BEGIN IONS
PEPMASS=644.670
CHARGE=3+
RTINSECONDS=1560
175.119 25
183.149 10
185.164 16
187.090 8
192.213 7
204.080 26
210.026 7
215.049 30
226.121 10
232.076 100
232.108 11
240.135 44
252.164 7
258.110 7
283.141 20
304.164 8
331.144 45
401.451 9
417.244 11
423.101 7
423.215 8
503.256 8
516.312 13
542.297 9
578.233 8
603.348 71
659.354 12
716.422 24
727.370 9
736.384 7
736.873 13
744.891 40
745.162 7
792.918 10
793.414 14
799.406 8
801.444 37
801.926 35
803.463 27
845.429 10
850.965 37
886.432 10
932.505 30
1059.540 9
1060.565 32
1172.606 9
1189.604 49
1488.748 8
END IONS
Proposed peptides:
  AC(cam)VIGNKEQESISVLER, probability 99%
Monoisotopic mass: 1930.9782 Da
Peak labels: 232.076 b(2), 603.348 y(5), 1189.604 y(10), 331.144 b(3), 744.891 y(13)++, 850.965 y(15)++, 1060.565 y(9), 932.505 y(8), 803.463 y(7), 204.080 a(2), 175.119 y(1), 716.422 y(6), 793.414 y(14)-NH3++ M+1, 516.312 y(4), 659.354 y(11)++, 417.244 y(3), 792.918 y(14)-NH3++, 304.164 y(2), 1488.748 y(13), 258.110 EQ internal, 736.384 y(13)-NH3++

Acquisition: Experimental condition: organism: Plasmodium falciparum; strain: NF54; extract: streptavidin pull-down of biotinylated proteins; method: nanoLC-MS/MS Orbitrap Exploris 480 DDA positive mode. The peptides result from digestion with trypsin. MS/MS fragmentation: HCD.